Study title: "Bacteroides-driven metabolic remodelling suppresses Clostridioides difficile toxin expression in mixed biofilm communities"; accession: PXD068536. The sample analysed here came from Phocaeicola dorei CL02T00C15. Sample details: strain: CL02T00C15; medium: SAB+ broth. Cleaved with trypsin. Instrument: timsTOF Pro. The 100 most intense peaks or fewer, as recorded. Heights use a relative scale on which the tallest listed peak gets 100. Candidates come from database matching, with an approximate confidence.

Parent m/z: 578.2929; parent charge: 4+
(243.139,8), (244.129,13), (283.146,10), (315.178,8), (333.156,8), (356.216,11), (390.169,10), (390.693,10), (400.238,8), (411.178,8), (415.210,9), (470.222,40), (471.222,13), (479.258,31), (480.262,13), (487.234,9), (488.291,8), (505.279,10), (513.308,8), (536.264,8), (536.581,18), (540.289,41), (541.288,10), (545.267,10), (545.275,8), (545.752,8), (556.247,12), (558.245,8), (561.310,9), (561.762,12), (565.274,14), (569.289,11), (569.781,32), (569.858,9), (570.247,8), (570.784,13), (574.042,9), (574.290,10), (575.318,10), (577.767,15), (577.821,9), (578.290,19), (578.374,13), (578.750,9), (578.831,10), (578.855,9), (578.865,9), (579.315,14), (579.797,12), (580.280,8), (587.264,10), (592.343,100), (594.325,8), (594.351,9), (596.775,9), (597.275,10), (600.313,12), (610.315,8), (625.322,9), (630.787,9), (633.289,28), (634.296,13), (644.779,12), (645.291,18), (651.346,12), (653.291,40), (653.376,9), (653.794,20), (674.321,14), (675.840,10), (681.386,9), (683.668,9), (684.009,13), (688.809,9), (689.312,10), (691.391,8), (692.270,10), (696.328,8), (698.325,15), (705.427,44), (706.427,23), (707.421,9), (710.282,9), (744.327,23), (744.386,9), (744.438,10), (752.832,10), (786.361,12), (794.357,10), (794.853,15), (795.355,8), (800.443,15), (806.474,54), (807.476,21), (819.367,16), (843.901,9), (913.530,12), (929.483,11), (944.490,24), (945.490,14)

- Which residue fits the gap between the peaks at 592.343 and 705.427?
  The match is leucine or isoleucine (L/I): gap 113.084, residue mass 113.084.

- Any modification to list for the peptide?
  The answer is no.

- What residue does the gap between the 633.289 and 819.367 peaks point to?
  The peaks are 186.078 apart, matching tryptophan (W) with residue mass 186.079.

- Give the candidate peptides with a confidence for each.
  1. KDPEYWKDENAQTIINAFK | secure, 99%

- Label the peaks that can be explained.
  479.26: y4
592.34: y5
705.43: y6
806.47: y7
244.13: b2
470.22: b4
633.29: b5
819.37: b6
653.29: b10++
688.81: b11++
752.83: b12++
575.32: y5-NH3
587.26: b9-H2O++
644.78: b10-NH3++
744.33: b12-NH3++
794.36: b13-H2O++
794.85: b13-NH3++
574.04: p-NH3++++
578.29: p++++
333.16: internal-NAF
471.22: b4 isotope
480.26: y4 isotope
574.29: p-NH3++++ isotope
634.30: b5 isotope
653.79: b10++ isotope
689.31: b11++ isotope
706.43: y6 isotope
795.36: b13-NH3++ isotope
807.48: y7 isotope